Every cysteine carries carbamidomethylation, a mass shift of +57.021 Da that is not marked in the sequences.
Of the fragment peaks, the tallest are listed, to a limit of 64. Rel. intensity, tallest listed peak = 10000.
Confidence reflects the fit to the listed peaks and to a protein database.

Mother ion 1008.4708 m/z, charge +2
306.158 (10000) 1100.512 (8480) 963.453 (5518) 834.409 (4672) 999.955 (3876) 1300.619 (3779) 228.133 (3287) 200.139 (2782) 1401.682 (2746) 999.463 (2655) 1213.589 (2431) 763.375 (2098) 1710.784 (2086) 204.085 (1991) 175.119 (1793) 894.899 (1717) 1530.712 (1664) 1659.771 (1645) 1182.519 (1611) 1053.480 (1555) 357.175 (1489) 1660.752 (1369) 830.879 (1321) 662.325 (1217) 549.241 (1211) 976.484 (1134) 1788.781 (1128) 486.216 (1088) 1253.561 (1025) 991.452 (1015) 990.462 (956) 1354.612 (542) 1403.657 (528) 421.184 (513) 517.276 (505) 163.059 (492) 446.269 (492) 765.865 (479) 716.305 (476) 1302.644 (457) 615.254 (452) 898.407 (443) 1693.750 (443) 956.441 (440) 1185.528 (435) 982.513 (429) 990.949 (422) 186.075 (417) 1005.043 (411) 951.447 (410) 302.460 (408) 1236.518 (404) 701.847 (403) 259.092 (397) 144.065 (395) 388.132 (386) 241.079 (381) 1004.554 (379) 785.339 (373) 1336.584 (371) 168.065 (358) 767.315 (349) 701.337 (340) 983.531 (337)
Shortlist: {"NLEEETSLHEATLQDMR": "99%"}
Modifications: none | Chemical formula: C82H134N24O33S | Precursor error: +0.2 ppm | Intensity explained: 83% | Backbone bonds with an ion: 16 of 16 | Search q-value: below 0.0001 | Measured neutral mass: 2014.927 Da | Order not shown by the fragments: none
Fragment ions:
| m/z | ion |
|---|---|
| 306.158 | y2 |
| 1100.512 | y9 |
| 963.453 | y8 |
| 834.409 | y7 |
| 999.955 | precursor-NH3^2 |
| 1300.619 | y11 |
| 228.133 | b2 |
| 200.139 | a2 |
| 1401.682 | y12 |
| 999.463 | precursor-H2O^2 |
| 1213.589 | y10 |
| 763.375 | y6 |
| 1710.784 | b15 |
| 175.119 | y1 |
| 894.899 | y15^2 |
| 1530.712 | y13 |
| 1659.771 | y14 |
| 1182.519 | b10 |
| 1053.480 | b9 |
| 357.175 | b3 |
| 662.325 | y5 |
| 549.241 | y4 |
| 1788.781 | y15 |
| 486.216 | b4 |
| 1253.561 | b11 |
| 1354.612 | b12 |
| 421.184 | y3 |
| 765.865 | y13^2 |
| 716.305 | b6 |
| 615.254 | b5 |
| 898.407 | b8-H2O |
| 1693.750 | b15-NH3 |
| 951.447 | y16^2 |
| 1236.518 | b11-NH3 |
| 259.092 | internal-EE |
| 388.132 | internal-EEE |
| 241.079 | internal-EE-H2O |
| 785.339 | b7-H2O |
| 1336.584 | b12-H2O |
| 701.337 | y12^2 |

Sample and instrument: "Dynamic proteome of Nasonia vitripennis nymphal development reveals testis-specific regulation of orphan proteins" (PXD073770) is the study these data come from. Organism(s): Nasonia vitripennis. Digestion enzyme: trypsin. Spectra from Q Exactive HF.